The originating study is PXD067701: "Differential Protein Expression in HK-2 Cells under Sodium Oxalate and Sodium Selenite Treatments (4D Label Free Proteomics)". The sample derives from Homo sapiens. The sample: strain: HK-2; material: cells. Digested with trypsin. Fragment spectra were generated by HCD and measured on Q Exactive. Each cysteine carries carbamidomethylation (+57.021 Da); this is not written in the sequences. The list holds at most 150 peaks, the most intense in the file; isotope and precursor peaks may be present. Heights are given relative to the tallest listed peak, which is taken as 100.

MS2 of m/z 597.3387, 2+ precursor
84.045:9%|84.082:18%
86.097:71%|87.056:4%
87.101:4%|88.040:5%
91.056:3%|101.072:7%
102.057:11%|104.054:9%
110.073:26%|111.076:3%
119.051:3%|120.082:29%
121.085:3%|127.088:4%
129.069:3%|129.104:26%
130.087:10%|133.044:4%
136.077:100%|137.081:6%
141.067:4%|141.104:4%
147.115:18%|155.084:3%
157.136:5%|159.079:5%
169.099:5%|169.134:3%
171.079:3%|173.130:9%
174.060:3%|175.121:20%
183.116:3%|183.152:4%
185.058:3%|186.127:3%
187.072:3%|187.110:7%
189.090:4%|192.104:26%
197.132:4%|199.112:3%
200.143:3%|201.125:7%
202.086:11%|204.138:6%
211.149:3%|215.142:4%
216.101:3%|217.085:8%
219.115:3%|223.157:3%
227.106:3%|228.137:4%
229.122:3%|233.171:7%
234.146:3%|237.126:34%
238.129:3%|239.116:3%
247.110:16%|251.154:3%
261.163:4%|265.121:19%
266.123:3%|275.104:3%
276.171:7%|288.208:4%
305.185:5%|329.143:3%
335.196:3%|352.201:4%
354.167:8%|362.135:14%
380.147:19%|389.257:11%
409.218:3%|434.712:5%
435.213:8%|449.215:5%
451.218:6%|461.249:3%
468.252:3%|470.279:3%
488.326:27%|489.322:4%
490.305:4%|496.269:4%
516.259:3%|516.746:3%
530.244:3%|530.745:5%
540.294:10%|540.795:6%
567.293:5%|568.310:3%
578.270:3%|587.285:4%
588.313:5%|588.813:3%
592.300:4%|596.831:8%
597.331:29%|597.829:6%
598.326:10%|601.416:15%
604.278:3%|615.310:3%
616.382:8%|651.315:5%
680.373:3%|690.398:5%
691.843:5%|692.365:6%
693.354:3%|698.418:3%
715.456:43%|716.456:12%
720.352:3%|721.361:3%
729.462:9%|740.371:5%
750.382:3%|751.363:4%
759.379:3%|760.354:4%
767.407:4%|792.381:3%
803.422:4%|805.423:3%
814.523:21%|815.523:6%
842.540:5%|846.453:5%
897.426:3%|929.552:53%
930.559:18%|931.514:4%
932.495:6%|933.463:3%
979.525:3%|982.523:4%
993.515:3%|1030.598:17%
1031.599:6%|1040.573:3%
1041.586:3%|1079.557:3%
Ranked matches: {"YTDVNIVTIR": 0.99}
Calculated mass: 1192.6452 Da
Mass error: +14.8 ppm
Intensity explained: 48%
Cleavages seen: 9 of 9
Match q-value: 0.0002
From protein: Isocitrate dehydrogenase [NAD] subunit alpha, mitochondrial (IDH3A, P50213)
Protein's organism: Homo sapiens
Observed mass: 1192.663 Da
Peak labels:
imm(L/I): 86.097
imm(N): 87.056
imm(L/I) isotope: 87.101
imm(D): 88.040
imm(Y): 136.077
imm(Y) isotope: 137.081
int VT-CO: 173.130
y1: 175.121
int VT-H2O: 183.116
int TD-CO: 189.090
int TI-H2O: 197.132
int NI-CO: 200.143
int VT: 201.125
int TI: 215.142
int TD: 217.085
int NI: 228.137
a2: 237.126
a2 isotope: 238.129
b2-H2O: 247.110
b2: 265.121
b2 isotope: 266.123
y2: 288.208
b3-H2O: 362.135
b3: 380.147
y3: 389.257
y4: 488.326
y5: 601.416
y6-NH3: 698.418
y6: 715.456
y6 isotope: 716.456
b7: 805.423
y7: 814.523
y7 isotope: 815.523
y8: 929.552
y8 isotope: 930.559
y9: 1030.598
y9 isotope: 1031.599